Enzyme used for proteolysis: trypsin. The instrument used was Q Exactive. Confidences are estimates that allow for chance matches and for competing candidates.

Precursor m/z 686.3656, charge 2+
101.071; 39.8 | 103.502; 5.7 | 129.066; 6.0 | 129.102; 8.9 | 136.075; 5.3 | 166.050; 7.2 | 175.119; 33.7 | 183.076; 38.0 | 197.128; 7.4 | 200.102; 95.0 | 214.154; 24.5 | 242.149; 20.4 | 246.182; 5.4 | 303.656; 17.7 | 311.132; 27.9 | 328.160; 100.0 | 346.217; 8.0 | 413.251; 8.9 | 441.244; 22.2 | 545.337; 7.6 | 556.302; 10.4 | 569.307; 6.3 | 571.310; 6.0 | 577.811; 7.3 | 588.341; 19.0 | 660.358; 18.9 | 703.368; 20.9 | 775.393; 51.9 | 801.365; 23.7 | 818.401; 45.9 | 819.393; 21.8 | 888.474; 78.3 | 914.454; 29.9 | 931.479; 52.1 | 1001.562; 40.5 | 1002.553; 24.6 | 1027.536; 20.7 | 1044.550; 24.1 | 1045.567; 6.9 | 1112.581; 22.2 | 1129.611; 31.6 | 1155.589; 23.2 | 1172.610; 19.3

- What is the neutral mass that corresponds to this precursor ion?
  (m/z − 1.00728) × 2 = 1370.717 Da.

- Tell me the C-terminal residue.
  Arginine (R).

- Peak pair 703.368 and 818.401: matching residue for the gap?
  The observed gap, 115.033, agrees with the residue mass of aspartate (D), 115.027.

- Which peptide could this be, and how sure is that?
  AQQIIDDELK(carb)R (highly likely)

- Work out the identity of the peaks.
  101.071 imm. Q | 175.119 y1 | 183.076 b2-NH3 | 200.102 b2 | 214.154 int QI-CO | 242.149 int QI | 311.132 b3-NH3 | 328.160 b3 | 346.217 y2 | 413.251 a4 | 441.244 b4 | 571.310 y4-NH3 | 577.811 y9-H2O++ | 588.341 y4 | 703.368 y5 | 801.365 y6-NH3 | 818.401 y6 | 914.454 y7-NH3 | 931.479 y7 | 1027.536 y8-NH3 | 1044.550 y8 | 1155.589 y9-NH3 | 1172.610 y9